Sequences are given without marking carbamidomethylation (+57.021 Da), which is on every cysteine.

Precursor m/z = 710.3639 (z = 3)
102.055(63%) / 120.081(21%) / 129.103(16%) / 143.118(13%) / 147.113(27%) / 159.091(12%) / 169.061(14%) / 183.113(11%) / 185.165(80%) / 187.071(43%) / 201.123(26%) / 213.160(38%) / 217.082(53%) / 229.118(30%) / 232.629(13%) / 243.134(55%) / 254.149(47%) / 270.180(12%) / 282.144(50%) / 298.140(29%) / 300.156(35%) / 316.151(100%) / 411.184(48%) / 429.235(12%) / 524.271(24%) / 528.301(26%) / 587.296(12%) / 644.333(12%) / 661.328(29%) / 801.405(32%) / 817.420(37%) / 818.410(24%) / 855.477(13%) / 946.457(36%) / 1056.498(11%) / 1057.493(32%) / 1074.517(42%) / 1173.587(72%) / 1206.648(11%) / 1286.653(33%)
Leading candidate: EGLEVSEVIVQEGVHTFEK, confident, 99%
Elemental formula: C94H149N23O33 | Calculated monoisotopic mass: 2128.0688 Da | Matched intensity: 85% | Bond coverage: 11 of 18 | Measured neutral mass: 2128.070 Da
Ion assignments: 102.055 a1; 120.081 Imm-F; 129.103 y1-H2O; 147.113 y1; 169.061 b2-H2O; 185.165 internal VI-CO; 187.071 b2; 201.123 internal EV-CO; 213.160 internal VI; 217.082 internal SE; 229.118 internal EV; 243.134 internal LE; 282.144 b3-H2O; 298.140 internal EVS-H2O; 300.156 b3; 316.151 internal EVS; 411.184 b4-H2O; 429.235 internal LEVS; 524.271 y4; 587.296 y10^2+; 661.328 y5; 801.405 y14^2+; 817.420 y7; 946.457 y8; 1056.498 y9-H2O; 1057.493 y9-NH3; 1074.517 y9; 1173.587 y10; 1286.653 y11

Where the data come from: Proteins were cut into peptides with trypsin. The fragmentation method was HCD, and the measurements were made on Q Exactive HF.